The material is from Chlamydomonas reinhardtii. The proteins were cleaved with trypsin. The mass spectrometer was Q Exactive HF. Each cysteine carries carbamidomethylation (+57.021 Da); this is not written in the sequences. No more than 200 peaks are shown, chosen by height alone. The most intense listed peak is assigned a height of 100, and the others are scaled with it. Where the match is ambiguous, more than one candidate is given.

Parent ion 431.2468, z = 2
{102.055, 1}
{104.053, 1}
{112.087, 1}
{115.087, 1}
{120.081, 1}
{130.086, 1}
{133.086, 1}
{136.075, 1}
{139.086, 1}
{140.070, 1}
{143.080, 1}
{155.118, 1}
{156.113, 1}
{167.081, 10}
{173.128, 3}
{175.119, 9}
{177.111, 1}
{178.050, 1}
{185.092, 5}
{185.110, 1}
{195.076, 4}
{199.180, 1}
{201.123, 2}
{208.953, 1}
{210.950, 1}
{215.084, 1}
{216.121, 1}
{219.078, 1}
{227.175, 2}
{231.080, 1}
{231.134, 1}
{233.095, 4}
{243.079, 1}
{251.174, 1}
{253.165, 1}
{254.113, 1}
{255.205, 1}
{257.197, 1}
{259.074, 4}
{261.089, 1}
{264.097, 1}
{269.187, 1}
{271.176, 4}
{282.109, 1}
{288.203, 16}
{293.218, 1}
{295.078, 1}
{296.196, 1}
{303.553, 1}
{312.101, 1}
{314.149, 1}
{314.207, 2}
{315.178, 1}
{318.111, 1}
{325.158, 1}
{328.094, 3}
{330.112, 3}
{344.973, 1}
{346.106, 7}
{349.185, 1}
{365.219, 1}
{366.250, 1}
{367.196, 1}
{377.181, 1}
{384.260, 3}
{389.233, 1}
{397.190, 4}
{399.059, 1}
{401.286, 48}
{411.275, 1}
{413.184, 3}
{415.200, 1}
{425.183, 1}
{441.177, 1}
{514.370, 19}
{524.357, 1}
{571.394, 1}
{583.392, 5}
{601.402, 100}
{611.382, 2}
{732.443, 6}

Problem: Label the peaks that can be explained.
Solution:
ion	m/z
a1	102.055
M immonium	104.053
R-17 immonium	112.087
SL-28 internal	173.128
y1	175.119
LL-28 internal	199.180
SL internal	201.123
MS internal	219.078
LL internal	227.175
a2	233.095
b2-18	243.079
b2	261.089
y2-17	271.176
y2	288.203
SLL-18 internal	296.196
SLL internal	314.207
b3-18	330.112
y3-17	384.260
y3	401.286
y4	514.370
y5-18	583.392
y5	601.402
y6	732.443

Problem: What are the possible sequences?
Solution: EMSLLLR
Est. probability: 0.99

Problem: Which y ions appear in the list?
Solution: y1, y2, y3, y4, y5 and y6.